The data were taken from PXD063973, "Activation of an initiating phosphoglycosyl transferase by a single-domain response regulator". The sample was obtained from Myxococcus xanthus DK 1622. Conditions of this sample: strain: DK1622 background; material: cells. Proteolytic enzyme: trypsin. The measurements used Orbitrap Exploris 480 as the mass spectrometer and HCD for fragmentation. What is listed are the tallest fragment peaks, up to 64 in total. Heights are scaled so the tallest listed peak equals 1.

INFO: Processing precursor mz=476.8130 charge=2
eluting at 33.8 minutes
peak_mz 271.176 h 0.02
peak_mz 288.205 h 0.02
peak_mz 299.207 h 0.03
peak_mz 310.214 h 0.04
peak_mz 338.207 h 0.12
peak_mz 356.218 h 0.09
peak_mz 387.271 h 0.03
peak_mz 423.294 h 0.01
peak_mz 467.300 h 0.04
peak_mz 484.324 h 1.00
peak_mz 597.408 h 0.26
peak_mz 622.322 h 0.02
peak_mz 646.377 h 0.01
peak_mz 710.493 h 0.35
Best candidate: ELLLPVLR
P(correct): 0.99
Formula: C45H81N11O11
Bond coverage: 5 of 7
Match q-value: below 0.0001
Protein match: DUF1444 domain-containing protein (MXAN_7048, Q1CWR2)
Organism: Myxococcus xanthus
Matched peaks: 288.205 y2 +LR, 387.271 y3 +V, 484.324 y4 +P, 597.408 y5 +L, 299.207 y5++, 710.493 y6 +L, 356.218 b3 +ELL, 271.176 y2-NH3, 467.300 y4-NH3, 338.207 b3-H2O, 310.214 internal-LPV, 423.294 internal-LLPV